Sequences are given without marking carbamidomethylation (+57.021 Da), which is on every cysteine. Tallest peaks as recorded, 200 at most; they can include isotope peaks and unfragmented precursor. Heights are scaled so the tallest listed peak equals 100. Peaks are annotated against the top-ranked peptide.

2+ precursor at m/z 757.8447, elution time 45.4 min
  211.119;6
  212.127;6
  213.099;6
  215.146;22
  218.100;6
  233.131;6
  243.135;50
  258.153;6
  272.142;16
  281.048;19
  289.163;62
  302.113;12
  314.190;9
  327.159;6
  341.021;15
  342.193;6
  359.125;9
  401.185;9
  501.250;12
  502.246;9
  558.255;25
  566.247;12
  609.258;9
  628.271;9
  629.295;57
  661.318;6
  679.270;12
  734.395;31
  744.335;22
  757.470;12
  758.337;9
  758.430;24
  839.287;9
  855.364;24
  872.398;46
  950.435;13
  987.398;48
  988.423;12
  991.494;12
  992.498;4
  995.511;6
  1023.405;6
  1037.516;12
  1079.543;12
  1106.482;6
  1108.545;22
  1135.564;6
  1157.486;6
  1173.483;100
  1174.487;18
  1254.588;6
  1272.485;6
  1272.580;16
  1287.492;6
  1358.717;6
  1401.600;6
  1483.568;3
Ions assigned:
* 289.163 = y2 +NR
* 501.250 = y4 +PD
* 558.255 = y5 +G
* 629.295 = y6 +A
* 744.335 = y7 +D
* 872.398 = y8 +Q
* 987.398 = y9 +D
* 1173.483 = y10 +W
* 1272.580 = y11 +V
* 1401.600 = y12 +E
* 243.135 = b2 +LE
* 855.364 = y8-NH3
* 628.271 = y11-NH3(2+)
* 302.113 = internal WD
* 401.185 = internal VWD
* 1174.487 = y10+i
Candidate sequences:
  LEVWDQDAGPDNR (99%)
Modifications: none
Chemical formula: C64H95N19O24
Calculated mass: 1513.6797 Da
Precursor mass error: -3.2 ppm
Matched intensity: 55%
Species: Oncorhynchus mykiss
Order not shown by the fragments: P10-D11, N12-R13

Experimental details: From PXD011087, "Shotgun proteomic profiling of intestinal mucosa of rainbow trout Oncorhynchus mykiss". The sample originates from Oncorhynchus mykiss. The sample: material: posterior intestinal mucosa; treatment: Yersinia ruckeri biotype 2 (A7959-11) bath exposure; time: 3 days post exposure; extract: FASP tryptic digest. Proteins were subjected to digestion with trypsin. The measurements were made on TripleTOF 5600.